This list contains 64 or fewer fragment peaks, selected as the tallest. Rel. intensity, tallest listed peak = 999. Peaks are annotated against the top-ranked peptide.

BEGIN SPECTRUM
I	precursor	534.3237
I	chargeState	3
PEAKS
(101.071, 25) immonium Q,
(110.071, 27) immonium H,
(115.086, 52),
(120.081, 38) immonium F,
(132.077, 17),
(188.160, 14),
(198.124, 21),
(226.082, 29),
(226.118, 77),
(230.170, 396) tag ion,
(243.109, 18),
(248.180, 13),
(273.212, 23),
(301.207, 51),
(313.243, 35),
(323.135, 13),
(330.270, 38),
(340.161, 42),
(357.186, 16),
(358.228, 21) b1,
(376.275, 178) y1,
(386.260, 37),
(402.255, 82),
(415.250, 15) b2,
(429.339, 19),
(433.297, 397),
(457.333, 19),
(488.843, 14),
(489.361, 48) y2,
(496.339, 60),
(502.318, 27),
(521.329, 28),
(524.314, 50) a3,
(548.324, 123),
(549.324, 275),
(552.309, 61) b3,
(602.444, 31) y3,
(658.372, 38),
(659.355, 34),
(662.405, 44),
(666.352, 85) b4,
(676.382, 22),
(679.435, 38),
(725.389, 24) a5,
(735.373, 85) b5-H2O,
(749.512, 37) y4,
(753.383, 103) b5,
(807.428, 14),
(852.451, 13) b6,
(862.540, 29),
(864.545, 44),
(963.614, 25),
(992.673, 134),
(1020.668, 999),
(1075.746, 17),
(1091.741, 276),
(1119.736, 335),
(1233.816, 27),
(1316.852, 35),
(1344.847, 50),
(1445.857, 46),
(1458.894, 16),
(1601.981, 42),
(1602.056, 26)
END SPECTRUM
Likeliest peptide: (+229.16)-QGHNSVFLIK(+229.16)
Estimated probability: 99%
Calculated monoisotopic mass: 1599.9503 Da | Precursor mass error: -0.6 ppm | Share of listed intensity explained: 24% | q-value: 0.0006 | Protein match: Hemopexin (HPX, P02790) | Location: 103-112 | Observed mass: 1599.949 Da | Order taken from the database: none

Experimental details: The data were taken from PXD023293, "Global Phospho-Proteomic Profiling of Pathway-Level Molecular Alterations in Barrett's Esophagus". Organism: Homo sapiens. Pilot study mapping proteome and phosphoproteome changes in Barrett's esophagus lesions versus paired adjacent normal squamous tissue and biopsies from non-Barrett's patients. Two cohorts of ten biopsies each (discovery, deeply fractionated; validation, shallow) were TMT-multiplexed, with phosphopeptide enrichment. Conditions of this sample: material: esophageal biopsy; multiplexed: Barrett's esophagus, paired adjacent normal and non-Barrett's control biopsies. The digest was prepared with trypsin. Analysis was carried out on Q Exactive HF-X. Fragment peaks have been charge-reduced to 1+ wherever their charge could be determined.